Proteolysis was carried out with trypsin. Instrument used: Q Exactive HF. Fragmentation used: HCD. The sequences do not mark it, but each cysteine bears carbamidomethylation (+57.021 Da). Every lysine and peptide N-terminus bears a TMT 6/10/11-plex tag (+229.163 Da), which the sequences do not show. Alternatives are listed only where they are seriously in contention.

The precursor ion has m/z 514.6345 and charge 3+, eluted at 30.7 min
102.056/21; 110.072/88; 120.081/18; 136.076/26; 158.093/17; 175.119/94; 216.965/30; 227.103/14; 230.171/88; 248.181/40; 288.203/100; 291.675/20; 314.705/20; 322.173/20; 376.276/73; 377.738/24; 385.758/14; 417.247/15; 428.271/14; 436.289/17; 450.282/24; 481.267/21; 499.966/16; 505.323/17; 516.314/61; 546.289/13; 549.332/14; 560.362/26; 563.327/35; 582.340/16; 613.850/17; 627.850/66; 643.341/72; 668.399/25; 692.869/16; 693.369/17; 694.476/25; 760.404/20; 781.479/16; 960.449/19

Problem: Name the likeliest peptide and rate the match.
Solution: RIEGLTPEEIR (prob. 0.99)

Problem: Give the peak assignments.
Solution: y1 175.119, y2 288.203, y3 417.247, y4 546.289, y5 643.341, y5++ 322.173, b3++ 314.705, b6++ 450.282, b8++ 563.327, b9++ 627.850, y1-NH3 158.093, b4-NH3 668.399, b5-NH3 781.479, int. PE 227.103, imm. E 102.056, intact tag 230.171

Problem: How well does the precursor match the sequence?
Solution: Since the calculated m/z is 514.6331, the error works out to +2.6 ppm.

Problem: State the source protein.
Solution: Katanin p60 ATPase-containing subunit A1 (Katna1, Q6E0V2), residues 436 to 446.

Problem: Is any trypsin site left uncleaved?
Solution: Cleavage did not occur after R1; the total is 1.

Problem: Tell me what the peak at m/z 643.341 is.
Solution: m/z: 643.341 | Ion: y5 | Description: the last 5 residues (PEEIR), charge 1+